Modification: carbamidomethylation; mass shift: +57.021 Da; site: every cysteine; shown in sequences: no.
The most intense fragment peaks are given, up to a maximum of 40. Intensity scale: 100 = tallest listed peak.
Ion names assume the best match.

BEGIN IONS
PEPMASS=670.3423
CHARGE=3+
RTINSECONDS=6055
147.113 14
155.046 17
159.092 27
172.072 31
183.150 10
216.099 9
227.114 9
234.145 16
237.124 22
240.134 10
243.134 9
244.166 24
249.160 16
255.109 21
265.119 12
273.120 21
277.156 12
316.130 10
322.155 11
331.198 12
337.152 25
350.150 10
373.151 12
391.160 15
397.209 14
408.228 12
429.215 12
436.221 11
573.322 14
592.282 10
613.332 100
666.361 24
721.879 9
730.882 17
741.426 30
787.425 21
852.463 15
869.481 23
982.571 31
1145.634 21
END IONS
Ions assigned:
  147.113 y1
  155.046 b2-NH3
  159.092 imm W
  172.072 b2
  216.099 internal NT
  237.124 internal TY-CO
  243.134 internal LE
  244.166 y2
  249.160 internal YL-CO
  255.109 b3-H2O
  265.119 internal TY
  273.120 b3
  277.156 internal YL
  316.130 internal EW
  322.155 internal WY-CO
  331.198 y3
  350.150 internal WY
  429.215 internal LEW
  573.322 y10++
  592.282 internal YLEW
  613.332 y6
  666.361 y11++
  721.879 y12-H2O++
  730.882 y12++
  741.426 y7
  787.425 y13++
  852.463 y8-NH3
  869.481 y8
  982.571 y9
  1145.634 y10
Top hit: GNTYLEWYLQKPGQSPK
Conf.: 0.99
Alternative assignments: none close
Calculated mass: 2008.0054 Da; Intensity explained: 82%; Precursor neutral mass: 2008.005 Da; Cleavage: one end was not made by the enzyme; Stretches of unproven order: G1-N2, P12-Q14

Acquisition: Proteins were proteolysed with trypsin. The instrument was Q Exactive HF, and the fragmentation method was HCD.